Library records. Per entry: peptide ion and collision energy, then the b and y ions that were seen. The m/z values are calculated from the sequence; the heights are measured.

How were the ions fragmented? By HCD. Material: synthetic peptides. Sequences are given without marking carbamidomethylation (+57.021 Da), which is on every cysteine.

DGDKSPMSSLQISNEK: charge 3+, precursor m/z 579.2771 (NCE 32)
add_peak(147.113, 22) "y1"
add_peak(173.056, 7) "b2"
add_peak(276.155, 13) "y2"
add_peak(288.083, 2) "b3"
add_peak(300.635, 17) "b6++"
add_peak(359.690, 3) "y6++"
add_peak(366.155, 5) "b7++"
add_peak(390.198, 20) "y3"
add_peak(409.671, 5) "b8++"
add_peak(416.232, 4) "y7++"
add_peak(453.187, 2) "b9++"
add_peak(477.230, 90) "y4"
add_peak(503.210, 26) "b5"
add_peak(590.314, 100) "y5"
add_peak(600.262, 22) "b6"
add_peak(718.373, 86) "y6"
add_peak(731.303, 23) "b7"
add_peak(818.335, 13) "b8"
add_peak(831.457, 18) "y7"
add_peak(905.367, 36) "b9"
add_peak(918.489, 11) "y8"
add_peak(1005.521, 12) "y9"
add_peak(1018.451, 7) "b10"
add_peak(1146.510, 7) "b11"

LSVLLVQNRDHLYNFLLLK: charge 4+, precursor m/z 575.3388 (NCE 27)
add_peak(147.113, 6) "y1"
add_peak(201.123, 22) "b2"
add_peak(260.197, 5) "y2"
add_peak(300.192, 9) "b3"
add_peak(373.281, 1) "y3"
add_peak(413.276, 2) "b4"
add_peak(558.642, 1) "y13+++"
add_peak(580.845, 2) "y9++"
add_peak(591.665, 16) "y14+++"
add_peak(629.360, 43) "y15+++"
add_peak(638.358, 4) "y10++"
add_peak(667.054, 74) "y16+++"
add_peak(700.077, 84) "y17+++"
add_peak(729.088, 100) "y18+++"
add_peak(747.476, 4) "y6"
add_peak(773.430, 5) "y12++"
add_peak(837.460, 15) "y13++"
add_peak(886.994, 27) "y14++"
add_peak(906.991, 5) "b15++"
add_peak(910.540, 10) "y7"
add_peak(943.536, 31) "y15++"
add_peak(963.533, 3) "b16++"
add_peak(1000.078, 15) "y16++"
add_peak(1020.075, 1) "b17++"
add_peak(1023.624, 5) "y8"

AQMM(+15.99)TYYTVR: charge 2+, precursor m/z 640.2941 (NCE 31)
add_peak(175.119, 18) "y1"
add_peak(200.103, 90) "b2"
add_peak(274.187, 9) "y2"
add_peak(331.143, 10) "b3"
add_peak(375.235, 25) "y3"
add_peak(475.226, 2) "y7++"
add_peak(478.179, 2) "b4"
add_peak(538.298, 44) "y4"
add_peak(540.746, 11) "y8++"
add_peak(579.227, 1) "b5"
add_peak(604.776, 2) "y9++"
add_peak(701.362, 53) "y5"
add_peak(802.409, 100) "y6"
add_peak(949.445, 31) "y7"
add_peak(1080.485, 86) "y8"